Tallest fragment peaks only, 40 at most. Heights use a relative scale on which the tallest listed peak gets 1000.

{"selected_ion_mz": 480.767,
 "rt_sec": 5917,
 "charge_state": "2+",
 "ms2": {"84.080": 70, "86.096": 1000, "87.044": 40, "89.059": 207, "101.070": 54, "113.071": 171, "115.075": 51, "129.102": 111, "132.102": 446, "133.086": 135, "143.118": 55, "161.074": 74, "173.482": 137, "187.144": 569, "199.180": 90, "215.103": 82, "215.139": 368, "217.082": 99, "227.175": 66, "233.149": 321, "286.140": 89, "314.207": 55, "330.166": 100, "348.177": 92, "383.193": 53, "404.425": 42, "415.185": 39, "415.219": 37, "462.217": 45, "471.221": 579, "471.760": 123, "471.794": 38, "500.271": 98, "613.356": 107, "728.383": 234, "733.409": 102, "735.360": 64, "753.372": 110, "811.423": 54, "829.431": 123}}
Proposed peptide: TIVDALDTL
Certainty: weak, 50%
Other candidates: TLVDALDTL [weak, 50%]
Leucine and isoleucine cannot be told apart here.
Fragment annotation (top candidate):
m/z 86.096: immonium L/I
m/z 187.144: a_2
m/z 132.102: y_1
m/z 215.139: b_2
m/z 233.149: y_2
m/z 728.383: b_7
m/z 471.760: p-H2O++
m/z 829.431: b_8
m/z 613.356: b_6
m/z 330.166: y_3-H2O
m/z 217.082: int DT
m/z 500.271: b_5
m/z 348.177: y_3
m/z 286.140: int VDA
m/z 215.103: int VD
m/z 314.207: b_3
m/z 811.423: b_8-H2O
m/z 415.185: int DALD

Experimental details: This sample is of Homo sapiens origin. Experimental condition: run type: fraction series; strain: SK-N-MC expressing HLA-A*02:01; material: cells; health: Ewing sarcoma; treatment: interferon gamma; dose: 100 IU/mL; time: 24 h; extract: HLA class I peptides (bb7.2 immunoprecipitation); fraction: 8. Protease: none. Acquisition: HCD on Orbitrap Fusion.